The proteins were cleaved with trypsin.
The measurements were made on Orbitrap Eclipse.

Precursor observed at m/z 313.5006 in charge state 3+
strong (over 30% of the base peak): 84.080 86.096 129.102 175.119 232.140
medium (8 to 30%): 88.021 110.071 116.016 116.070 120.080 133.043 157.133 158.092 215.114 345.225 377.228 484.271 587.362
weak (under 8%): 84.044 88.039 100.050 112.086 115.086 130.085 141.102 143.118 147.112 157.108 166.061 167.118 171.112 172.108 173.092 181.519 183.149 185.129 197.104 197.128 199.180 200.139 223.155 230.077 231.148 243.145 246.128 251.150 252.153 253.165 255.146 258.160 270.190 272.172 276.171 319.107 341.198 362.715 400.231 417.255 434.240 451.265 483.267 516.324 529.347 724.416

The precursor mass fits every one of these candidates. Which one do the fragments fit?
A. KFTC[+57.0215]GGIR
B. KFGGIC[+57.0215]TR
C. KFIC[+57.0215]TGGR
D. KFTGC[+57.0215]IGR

D - KFTGC[+57.0215]IGR. Match counts for b and y ions: 3 for A, 3 for B, 3 for C and 5 for D.

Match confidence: confident, 99%
Assignments: 84.080 immonium K-NH3 | 86.096 immonium L/I | 112.086 immonium R-NH3 | 120.080 immonium F | 133.043 immonium C(cam) | 143.118 int(IG-CO) | 157.108 y1-H2O | 158.092 y1-NH3 | 171.112 int(IG) | 175.119 y1 | 215.114 y2-NH3 | 232.140 y2 | 258.160 b2-H2O | 276.171 b2 | 319.107 int(TGC[+57.0215]) | 345.225 y3 | 434.240 b4